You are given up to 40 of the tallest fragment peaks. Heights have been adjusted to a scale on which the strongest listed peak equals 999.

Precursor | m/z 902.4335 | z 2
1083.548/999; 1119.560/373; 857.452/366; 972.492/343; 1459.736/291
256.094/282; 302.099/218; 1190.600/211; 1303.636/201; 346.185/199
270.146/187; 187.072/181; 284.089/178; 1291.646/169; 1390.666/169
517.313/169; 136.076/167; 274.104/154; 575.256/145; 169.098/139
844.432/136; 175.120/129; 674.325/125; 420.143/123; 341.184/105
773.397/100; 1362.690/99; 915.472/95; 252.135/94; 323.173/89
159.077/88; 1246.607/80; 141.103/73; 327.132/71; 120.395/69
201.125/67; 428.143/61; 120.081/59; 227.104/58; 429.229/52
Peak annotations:
* 120.081 = imm. F
* 141.103 = int. AP-CO
* 159.077 = a2
* 169.098 = int. AP
* 175.120 = y1
* 187.072 = b2
* 252.135 = int. PAT-H2O
* 256.094 = b3-H2O
* 270.146 = int. PAT
* 274.104 = b3
* 327.132 = b4-H2O
* 341.184 = int. APAT
* 346.185 = y3
* 575.256 = y6
* 674.325 = y7
* 773.397 = y8
* 844.432 = y9
* 915.472 = y10
* 972.492 = y11
* 1119.560 = y12
* 1190.600 = y13
* 1291.646 = y14
* 1362.690 = y15
* 1459.736 = y16
Suggested sequence: GESAPATAFGAAVVGGDNGR, confident
Elemental formula: C75H118N24O28
Backbone bonds with an ion: 15 of 19

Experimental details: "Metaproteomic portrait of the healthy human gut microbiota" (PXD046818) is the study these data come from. Fecal samples from existing datasets; LC-MS/MS data-dependent label-free acquisition on Orbitrap instruments, no subcellular or offline peptide fractionation; preparation per original studies. Sample conditions: organism: human gut metagenome; material: feces; clinical group: healthy. Proteins were subjected to digestion with trypsin. Instrument: orbitrap, HCD.